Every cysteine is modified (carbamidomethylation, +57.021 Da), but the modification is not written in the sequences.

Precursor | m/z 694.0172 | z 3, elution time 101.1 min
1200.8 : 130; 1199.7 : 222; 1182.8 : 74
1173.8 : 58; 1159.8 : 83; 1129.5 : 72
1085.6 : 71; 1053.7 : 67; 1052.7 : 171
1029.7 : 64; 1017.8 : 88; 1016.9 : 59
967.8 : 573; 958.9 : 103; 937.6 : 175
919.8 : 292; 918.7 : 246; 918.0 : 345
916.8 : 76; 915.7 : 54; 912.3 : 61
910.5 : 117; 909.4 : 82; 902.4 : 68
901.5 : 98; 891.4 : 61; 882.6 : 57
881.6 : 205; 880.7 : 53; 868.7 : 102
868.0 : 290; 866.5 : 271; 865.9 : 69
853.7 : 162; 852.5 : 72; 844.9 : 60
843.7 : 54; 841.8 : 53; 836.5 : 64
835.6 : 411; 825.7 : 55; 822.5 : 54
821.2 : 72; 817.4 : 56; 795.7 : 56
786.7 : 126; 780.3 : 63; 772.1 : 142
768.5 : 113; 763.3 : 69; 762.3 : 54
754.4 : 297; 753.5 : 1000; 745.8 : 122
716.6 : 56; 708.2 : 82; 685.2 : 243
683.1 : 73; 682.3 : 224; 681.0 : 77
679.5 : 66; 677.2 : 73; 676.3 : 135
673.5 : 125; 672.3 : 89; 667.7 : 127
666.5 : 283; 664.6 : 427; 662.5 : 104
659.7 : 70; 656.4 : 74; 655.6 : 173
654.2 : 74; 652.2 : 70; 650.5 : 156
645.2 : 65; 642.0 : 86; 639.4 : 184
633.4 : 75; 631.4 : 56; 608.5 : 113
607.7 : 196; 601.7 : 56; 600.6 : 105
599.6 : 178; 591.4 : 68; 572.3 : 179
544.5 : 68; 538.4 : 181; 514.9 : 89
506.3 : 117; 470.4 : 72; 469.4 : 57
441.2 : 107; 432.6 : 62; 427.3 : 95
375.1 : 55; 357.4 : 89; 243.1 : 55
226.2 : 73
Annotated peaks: y4 (538.4) | y5 +Q (666.5) | y6 +S (753.5) | y7 +L (866.5) | y8 +A (937.6) | y9 +D (1052.7) | y10 +F (1199.7) | y16++ (919.8) | b7 (768.5) | b8 +I (881.6) | b9++ +F (514.9) | b10++ +D (572.3) | b12++ +AL (664.6) | b13++ +S (708.2) | b14++ +Q (772.1) | b15++ +Y (853.7) | b16++ +E (918.0) | b17++ +V (967.8) | b12-H2O++ (655.6) | y6 M+1 (754.4) | b8 M+1 (882.6) | y9 M+1 (1053.7) | y10 M+1 (1200.8)
Possible identities: {"NKPEGQNIFDALSQYEVK": 0.99}
Formula: C92H142N24O31
Mass error: +1.2 ppm
Matched intensity: 43%

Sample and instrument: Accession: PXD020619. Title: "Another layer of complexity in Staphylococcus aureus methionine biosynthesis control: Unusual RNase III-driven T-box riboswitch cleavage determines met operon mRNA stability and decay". Species: Staphylococcus aureus subsp. aureus str. Newman. The sample: strain: Newman; material: cells; medium: chemically defined medium without methionine; treatment: methionine addition after methionine deprivation; dose: 10 mM methionine; time: 60 min after methionine addition; method: Orbitrap Elite, label-free. The digesting enzyme was trypsin. Fragmentation mode: CID. Fragments were measured at unit resolution, so match them within 0.5 m/z.